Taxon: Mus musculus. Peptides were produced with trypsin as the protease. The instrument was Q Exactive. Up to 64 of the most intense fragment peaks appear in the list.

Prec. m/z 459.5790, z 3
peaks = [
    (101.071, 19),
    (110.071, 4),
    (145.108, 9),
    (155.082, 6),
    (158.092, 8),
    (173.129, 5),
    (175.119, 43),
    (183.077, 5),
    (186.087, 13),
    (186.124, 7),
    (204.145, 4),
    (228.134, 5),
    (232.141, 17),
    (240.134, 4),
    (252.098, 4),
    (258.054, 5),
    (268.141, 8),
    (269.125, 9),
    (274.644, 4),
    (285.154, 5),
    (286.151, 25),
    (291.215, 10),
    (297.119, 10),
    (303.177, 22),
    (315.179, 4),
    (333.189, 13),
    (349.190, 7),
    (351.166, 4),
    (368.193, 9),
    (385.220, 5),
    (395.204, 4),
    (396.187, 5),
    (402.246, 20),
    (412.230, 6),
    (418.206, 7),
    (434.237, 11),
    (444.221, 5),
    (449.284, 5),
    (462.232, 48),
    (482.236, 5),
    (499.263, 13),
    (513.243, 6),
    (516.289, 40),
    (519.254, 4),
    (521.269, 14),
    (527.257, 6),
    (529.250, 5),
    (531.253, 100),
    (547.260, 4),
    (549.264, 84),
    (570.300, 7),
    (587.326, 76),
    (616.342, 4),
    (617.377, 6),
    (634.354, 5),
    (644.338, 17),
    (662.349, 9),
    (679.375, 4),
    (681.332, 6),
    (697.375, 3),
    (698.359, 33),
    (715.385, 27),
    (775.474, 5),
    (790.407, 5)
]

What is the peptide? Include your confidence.
(itraq4)-STESLQANVQR, probability 0.99

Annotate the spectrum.
Q immonium = 101.07 | tag ion = 145.11 | y1-NH3 = 158.09 | y1 = 175.12 | internal AN = 186.09 | a1 = 204.15 | internal VQ = 228.13 | b1 = 232.14 | internal ANV = 285.15 | y2-NH3 = 286.15 | y2 = 303.18 | b2-H2O = 315.18 | b2 = 333.19 | y3-NH3 = 385.22 | y3 = 402.25 | a3 = 434.24 | b3-H2O = 444.22 | b3 = 462.23 | y4-NH3 = 499.26 | y4 = 516.29 | a4 = 521.27 | b4-H2O = 531.25 | b4 = 549.26 | y5-NH3 = 570.30 | y5 = 587.33 | a5 = 634.35 | b5-H2O = 644.34 | b5 = 662.35 | y6-NH3 = 698.36 | y6 = 715.39 | b6 = 790.41

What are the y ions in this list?
y1, y2, y3, y4, y5 and y6.

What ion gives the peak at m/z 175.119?
At m/z 175.119: y1, corresponding to the last residue (R), charge 1+.

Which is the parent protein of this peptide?
Large ribosomal subunit protein eL13 (Rpl13, P47963), residues 106 to 116.